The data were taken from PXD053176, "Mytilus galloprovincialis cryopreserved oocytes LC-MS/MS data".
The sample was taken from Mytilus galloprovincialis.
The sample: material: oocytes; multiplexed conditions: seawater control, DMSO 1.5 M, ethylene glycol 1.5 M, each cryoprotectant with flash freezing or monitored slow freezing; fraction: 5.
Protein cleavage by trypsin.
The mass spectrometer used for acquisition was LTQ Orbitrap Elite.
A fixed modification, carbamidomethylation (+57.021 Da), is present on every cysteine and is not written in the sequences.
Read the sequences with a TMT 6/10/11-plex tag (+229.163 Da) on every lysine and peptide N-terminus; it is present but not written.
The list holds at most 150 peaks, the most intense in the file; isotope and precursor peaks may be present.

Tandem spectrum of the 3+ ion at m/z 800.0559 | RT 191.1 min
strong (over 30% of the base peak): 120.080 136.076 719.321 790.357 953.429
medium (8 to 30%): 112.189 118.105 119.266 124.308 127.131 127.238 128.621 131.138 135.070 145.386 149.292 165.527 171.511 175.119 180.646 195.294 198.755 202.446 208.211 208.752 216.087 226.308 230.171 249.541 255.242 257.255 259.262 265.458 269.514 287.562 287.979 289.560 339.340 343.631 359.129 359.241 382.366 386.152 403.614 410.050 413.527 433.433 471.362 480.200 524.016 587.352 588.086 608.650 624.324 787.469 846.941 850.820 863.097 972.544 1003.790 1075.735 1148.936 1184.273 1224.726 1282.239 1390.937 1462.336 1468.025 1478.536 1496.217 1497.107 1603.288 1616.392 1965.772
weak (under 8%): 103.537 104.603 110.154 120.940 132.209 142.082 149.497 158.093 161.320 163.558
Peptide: ECAEAYFYYGQSLLDLAR 90%
Mods: only the fixed ones | Theoretical neutral mass: 2397.1514 Da | Bond coverage: 8 of 17 | Observed mass: 2397.146 Da | Stretches of unproven order: E1-E4, F7-Y9, G10-Q11, S12-L13, L14-D15, L16-A17
Ions assigned: 120.080 [immonium F], 127.131 [reporter], 131.138 [reporter], 136.076 [immonium Y], 158.093 [y1-NH3+], 175.119 [y1+], 230.171 [whole tag], 359.241 [y3+], 587.352 [y5+], 719.321 [b4+], 787.469 [y7+], 790.357 [b5+], 953.429 [b6+], 972.544 [y9+]